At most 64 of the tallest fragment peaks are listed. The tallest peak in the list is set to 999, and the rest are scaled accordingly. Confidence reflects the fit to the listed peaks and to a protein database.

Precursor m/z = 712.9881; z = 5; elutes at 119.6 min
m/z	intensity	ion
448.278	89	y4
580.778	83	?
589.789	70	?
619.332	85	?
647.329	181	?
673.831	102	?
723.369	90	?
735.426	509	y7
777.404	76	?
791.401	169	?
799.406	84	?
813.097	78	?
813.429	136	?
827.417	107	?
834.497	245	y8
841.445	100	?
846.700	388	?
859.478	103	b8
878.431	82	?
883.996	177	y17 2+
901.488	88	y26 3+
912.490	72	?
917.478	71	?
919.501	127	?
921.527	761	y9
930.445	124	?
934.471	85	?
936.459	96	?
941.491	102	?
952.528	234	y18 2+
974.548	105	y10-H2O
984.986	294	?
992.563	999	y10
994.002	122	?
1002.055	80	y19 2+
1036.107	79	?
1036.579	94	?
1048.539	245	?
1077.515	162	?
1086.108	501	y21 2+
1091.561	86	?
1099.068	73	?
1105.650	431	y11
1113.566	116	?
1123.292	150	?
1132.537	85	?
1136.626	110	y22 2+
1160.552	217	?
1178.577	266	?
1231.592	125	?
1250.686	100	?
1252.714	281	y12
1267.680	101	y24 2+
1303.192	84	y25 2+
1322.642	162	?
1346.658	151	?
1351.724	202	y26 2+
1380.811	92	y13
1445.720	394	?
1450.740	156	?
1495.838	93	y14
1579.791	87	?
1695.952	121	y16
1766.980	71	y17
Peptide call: LVTLASHHPADFTPAVHASLDKFLASVSTVLTSK (prob. 0.50); LVTLASHHPADFTPAVHASLDKFIASVSTVLTSK (prob. 0.50)
Mass alone cannot separate the I and L versions.
Precursor neutral mass: 3559.904 Da

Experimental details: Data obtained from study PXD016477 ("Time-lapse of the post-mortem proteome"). Origin (species): Mus musculus. Sample conditions: strain: CBB6F1; material: mandible (dentary); genotype: wild type; treatment: post-mortem at 21 °C; time: 24 h post-mortem. The protein sample was treated with trypsin for digestion. Mass spectrometer used: Q Exactive.